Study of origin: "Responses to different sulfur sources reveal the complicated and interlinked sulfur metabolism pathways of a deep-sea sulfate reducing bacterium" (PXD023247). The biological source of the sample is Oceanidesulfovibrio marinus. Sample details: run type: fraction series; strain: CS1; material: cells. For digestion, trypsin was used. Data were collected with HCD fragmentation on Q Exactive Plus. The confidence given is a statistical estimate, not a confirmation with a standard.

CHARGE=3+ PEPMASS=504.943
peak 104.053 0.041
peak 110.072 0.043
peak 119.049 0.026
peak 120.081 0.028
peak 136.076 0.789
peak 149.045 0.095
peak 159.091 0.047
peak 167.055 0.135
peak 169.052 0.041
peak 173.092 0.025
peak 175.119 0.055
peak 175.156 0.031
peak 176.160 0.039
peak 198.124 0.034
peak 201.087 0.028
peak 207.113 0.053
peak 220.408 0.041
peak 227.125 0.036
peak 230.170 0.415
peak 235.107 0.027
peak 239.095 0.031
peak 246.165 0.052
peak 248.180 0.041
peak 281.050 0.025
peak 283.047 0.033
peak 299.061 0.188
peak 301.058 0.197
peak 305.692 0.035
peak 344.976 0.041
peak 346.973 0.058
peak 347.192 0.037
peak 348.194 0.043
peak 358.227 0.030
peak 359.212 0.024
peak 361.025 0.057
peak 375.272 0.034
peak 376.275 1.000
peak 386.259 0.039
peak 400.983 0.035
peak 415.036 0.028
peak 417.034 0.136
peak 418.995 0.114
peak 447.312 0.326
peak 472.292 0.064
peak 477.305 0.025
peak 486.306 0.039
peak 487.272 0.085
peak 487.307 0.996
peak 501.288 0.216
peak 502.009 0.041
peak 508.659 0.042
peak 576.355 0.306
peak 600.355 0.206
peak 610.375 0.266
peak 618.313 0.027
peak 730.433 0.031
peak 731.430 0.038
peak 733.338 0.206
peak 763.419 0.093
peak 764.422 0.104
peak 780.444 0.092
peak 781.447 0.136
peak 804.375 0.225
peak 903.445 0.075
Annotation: 376.275 -> y1; 447.312 -> y2; 610.375 -> y3; 305.692 -> y3^2; 359.212 -> b1; 487.272 -> b2; 618.313 -> b3; 733.338 -> b4; 804.375 -> b5; 903.445 -> b6; 104.053 -> immonium M; 136.076 -> immonium Y; 230.170 -> tag ion
Call: [TMT6plex]-EQMDAVYAK[TMT6plex]
How sure: almost certain, 99%
Monoisotopic mass: 1511.8060 Da | Matched intensity: 44% | Bonds covered: 8 of 8 | Precursor neutral mass: 1511.807 Da | Residues whose order the peaks leave open: none